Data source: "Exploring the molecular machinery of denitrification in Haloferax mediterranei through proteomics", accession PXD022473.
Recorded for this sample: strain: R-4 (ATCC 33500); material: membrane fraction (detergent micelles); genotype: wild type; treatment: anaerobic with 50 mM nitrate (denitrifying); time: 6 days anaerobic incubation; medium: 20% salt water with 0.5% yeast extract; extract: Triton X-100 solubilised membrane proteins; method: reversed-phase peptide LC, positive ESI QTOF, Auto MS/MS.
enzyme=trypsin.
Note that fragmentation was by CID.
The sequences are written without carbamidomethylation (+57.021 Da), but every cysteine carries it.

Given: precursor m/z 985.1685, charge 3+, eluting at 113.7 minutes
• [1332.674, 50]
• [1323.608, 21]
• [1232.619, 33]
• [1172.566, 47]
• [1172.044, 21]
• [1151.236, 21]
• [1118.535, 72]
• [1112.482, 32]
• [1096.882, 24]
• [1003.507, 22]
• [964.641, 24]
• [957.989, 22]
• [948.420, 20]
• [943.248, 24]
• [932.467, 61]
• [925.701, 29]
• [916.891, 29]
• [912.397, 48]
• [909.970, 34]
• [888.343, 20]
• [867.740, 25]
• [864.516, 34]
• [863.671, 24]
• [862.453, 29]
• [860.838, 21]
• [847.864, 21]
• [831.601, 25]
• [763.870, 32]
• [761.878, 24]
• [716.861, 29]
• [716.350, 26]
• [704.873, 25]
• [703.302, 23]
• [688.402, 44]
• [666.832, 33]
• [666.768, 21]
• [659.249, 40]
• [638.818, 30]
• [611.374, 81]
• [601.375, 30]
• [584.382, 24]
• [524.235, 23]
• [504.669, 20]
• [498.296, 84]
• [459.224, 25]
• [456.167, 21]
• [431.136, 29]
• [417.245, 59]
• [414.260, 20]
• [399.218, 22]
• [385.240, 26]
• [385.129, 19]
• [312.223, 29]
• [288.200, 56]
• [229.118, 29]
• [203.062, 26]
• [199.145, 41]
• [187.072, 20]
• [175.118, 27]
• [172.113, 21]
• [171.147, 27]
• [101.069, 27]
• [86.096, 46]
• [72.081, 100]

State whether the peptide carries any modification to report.
No reportable modification.

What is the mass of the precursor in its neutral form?
2952.484 Da, found by subtracting 1.00728 from the m/z and multiplying the difference by 3.

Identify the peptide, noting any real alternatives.
VVIADLPGVADDELDVTLDADESALELR (99%)

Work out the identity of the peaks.
Imm-V at 72.081, Imm-L/I at 86.096, a2 at 171.147, y1 at 175.118, int(AD) at 187.072, b2 at 199.145, int(DL) at 229.118, y2 at 288.200, b3 at 312.223, y3 at 417.245, b5 at 498.296, y5 at 601.375, b6 at 611.374, y12^2 at 666.832, y6 at 688.402, b9 at 864.516, y8 at 932.467, y9 at 1003.507, y10 at 1118.535, y22^2 at 1172.044, y12 at 1332.674

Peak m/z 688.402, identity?
m/z 688.402 is due to y6, that is, the last 6 residues (SALELR), charge 1+.

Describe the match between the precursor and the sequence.
The theoretical value, m/z 985.1678, yields a relative error of +0.7 ppm.

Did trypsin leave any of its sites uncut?
The peptide contains none.